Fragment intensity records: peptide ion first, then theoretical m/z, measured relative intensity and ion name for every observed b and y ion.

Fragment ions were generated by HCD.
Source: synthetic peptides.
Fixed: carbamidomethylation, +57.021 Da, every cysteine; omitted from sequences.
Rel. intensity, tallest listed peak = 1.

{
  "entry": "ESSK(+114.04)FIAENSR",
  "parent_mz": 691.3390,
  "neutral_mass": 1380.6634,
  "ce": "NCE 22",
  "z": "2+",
  "mz_array": [175.119, 262.151, 376.194, 505.237, 539.786, 546.252, 576.274, 583.302, 626.818, 689.358, 693.320, 806.404, 836.426, 877.441, 1006.484, 1078.564, 1165.596],
  "intensity_array": [0.040, 0.080, 0.200, 0.340, 0.170, 0.160, 1.000, 0.490, 0.120, 0.600, 0.170, 0.290, 0.720, 0.110, 0.050, 0.050, 0.040],
  "label": ["y1", "y2", "y3", "y4", "y8^2", "b4", "y5", "y9^2", "y10^2", "y6", "b5", "b6", "y7", "b7", "b8", "y8", "y9"]
}

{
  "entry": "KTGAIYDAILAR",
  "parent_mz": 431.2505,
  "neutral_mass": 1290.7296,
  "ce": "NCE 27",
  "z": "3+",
  "mz_array": [175.119, 180.124, 230.150, 236.666, 246.156, 358.208, 359.240, 375.195, 410.714, 471.293, 472.324, 543.361, 634.356, 658.388, 749.383, 820.420, 933.504],
  "intensity_array": [0.140, 0.020, 0.020, 0.050, 0.230, 0.090, 1.000, 0.020, 0.010, 0.490, 0.440, 0.310, 0.090, 0.320, 0.280, 0.280, 0.050],
  "label": ["y1", "y3^2", "b2", "y4^2", "y2", "b4", "y3", "b7^2", "b8^2", "b5", "y4", "y5", "b6", "y6", "b7", "b8", "b9"]
}

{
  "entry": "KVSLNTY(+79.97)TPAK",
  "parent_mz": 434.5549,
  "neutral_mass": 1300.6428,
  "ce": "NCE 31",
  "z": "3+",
  "mz_array": [147.113, 158.105, 208.629, 218.150, 228.171, 315.203, 380.667, 416.250, 428.287, 542.330, 643.377, 659.280, 760.328],
  "intensity_array": [0.360, 0.070, 0.030, 0.260, 0.100, 1.000, 0.020, 0.450, 0.190, 0.100, 0.030, 0.360, 0.160],
  "label": ["y1", "y3^2", "y4^2", "y2", "b2", "y3", "y6^2", "y4", "b4", "b5", "b6", "y5", "y6"]
}

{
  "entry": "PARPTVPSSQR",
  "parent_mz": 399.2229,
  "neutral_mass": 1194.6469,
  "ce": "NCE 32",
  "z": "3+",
  "mz_array": [169.097, 175.119, 211.629, 262.153, 287.651, 303.178, 311.687, 325.198, 390.210, 477.242, 514.286, 523.299, 549.804, 574.294, 622.367, 673.363, 871.463],
  "intensity_array": [0.040, 0.170, 0.020, 0.220, 0.370, 0.040, 0.020, 0.150, 0.200, 0.700, 0.080, 0.620, 0.150, 1.000, 0.240, 0.010, 0.030],
  "label": ["b2", "y1", "b4^2", "b5^2", "y5^2", "y2", "b6^2", "b3", "y3", "y4", "y9^2", "b5", "y10^2", "y5", "b6", "y6", "y8"]
}

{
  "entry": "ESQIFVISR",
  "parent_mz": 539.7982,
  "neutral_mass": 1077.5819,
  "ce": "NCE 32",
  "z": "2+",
  "mz_array": [175.119, 217.082, 262.151, 345.140, 375.235, 458.225, 474.303, 621.372, 734.456, 862.515, 949.547],
  "intensity_array": [0.100, 0.020, 0.160, 0.110, 0.320, 0.020, 0.390, 1.000, 0.370, 0.080, 0.020],
  "label": ["y1", "b2", "y2", "b3", "y3", "b4", "y4", "y5", "y6", "y7", "y8"]
}

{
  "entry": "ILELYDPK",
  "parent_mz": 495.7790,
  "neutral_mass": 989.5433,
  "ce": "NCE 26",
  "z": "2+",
  "mz_array": [147.113, 227.175, 244.166, 356.218, 359.193, 439.237, 469.302, 522.256, 635.340, 747.392, 764.383, 877.467],
  "intensity_array": [0.020, 0.400, 0.820, 0.180, 0.040, 0.020, 0.040, 0.100, 0.210, 0.040, 1.000, 0.330],
  "label": ["y1", "b2", "y2", "b3", "y3", "y7^2", "b4", "y4", "y5", "b6", "y6", "y7"]
}

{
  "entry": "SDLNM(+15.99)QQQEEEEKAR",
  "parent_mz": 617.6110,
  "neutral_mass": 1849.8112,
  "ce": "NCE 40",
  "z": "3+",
  "mz_array": [175.119, 187.629, 203.066, 246.156, 316.150, 374.251, 381.193, 430.193, 445.714, 503.294, 509.744, 573.773, 577.229, 632.336, 637.802, 711.320, 761.379, 890.421, 1018.480, 1146.539, 1274.597],
  "intensity_array": [1.000, 0.020, 0.720, 0.830, 0.140, 0.820, 0.080, 0.080, 0.080, 0.790, 0.040, 0.020, 0.080, 0.960, 0.030, 0.090, 0.990, 0.920, 0.710, 0.310, 0.130],
  "label": ["y1", "y3^2", "b2", "y2", "b3", "y3", "y6^2", "b4", "y7^2", "y4", "y8^2", "y9^2", "b5", "y5", "y10^2", "y11^2", "y6", "y7", "y8", "y9", "y10"]
}

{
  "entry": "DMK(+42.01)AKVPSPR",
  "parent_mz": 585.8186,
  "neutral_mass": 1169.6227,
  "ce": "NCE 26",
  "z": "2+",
  "mz_array": [175.119, 247.075, 359.204, 417.180, 456.257, 462.785, 488.217, 528.305, 555.325, 616.312, 683.420, 715.381, 754.457, 812.433, 899.466, 924.562],
  "intensity_array": [0.250, 0.070, 0.020, 0.680, 1.000, 0.590, 0.270, 0.700, 0.600, 0.060, 0.530, 0.530, 0.670, 0.030, 0.020, 0.110],
  "label": ["y1", "b2", "y3", "b3", "y4", "y8^2", "b4", "y9^2", "y5", "b5", "y6", "b6", "y7", "b7", "b8", "y8"]
}

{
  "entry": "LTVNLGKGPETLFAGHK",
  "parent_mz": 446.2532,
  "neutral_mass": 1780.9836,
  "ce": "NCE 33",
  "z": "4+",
  "mz_array": [147.113, 206.619, 215.139, 280.153, 284.172, 336.695, 341.193, 387.219, 412.230, 428.250, 452.254, 490.268, 500.267, 505.287, 528.777, 559.299, 592.825, 621.336, 672.383, 677.878, 734.899, 773.430, 783.472, 784.433, 902.473, 999.526, 1009.568, 1056.547, 1110.615, 1184.642, 1241.664],
  "intensity_array": [0.120, 0.020, 0.370, 0.140, 0.250, 0.050, 0.410, 0.010, 0.760, 0.110, 0.040, 0.010, 0.050, 0.020, 0.110, 1.000, 0.140, 0.270, 0.210, 0.150, 0.310, 0.160, 0.010, 0.020, 0.050, 0.190, 0.060, 0.500, 0.030, 0.020, 0.080],
  "label": ["y1", "y4^2", "b2", "y5^2", "y2", "y6^2", "y3", "y7^2", "y4", "b4", "y13^3", "y14^3", "y9^2", "b10^2", "y10^2", "y5", "y11^2", "y12^2", "y6", "y13^2", "y14^2", "y7", "b8", "y15^2", "y8", "y9", "b10", "y10", "b11", "y11", "y12"]
}

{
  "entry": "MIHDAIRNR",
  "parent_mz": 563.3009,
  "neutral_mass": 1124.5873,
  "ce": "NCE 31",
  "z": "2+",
  "mz_array": [175.119, 245.132, 289.162, 315.196, 372.709, 382.191, 441.239, 497.218, 497.781, 568.255, 629.384, 681.339, 744.411, 837.440, 881.470, 951.483],
  "intensity_array": [0.270, 0.040, 0.080, 0.440, 0.070, 0.240, 1.000, 0.460, 0.160, 0.090, 0.560, 0.050, 0.190, 0.080, 0.090, 0.120],
  "label": ["y1", "b2", "y2", "y5^2", "y6^2", "b3", "y7^2", "b4", "y8^2", "b5", "y5", "b6", "y6", "b7", "y7", "b8"]
}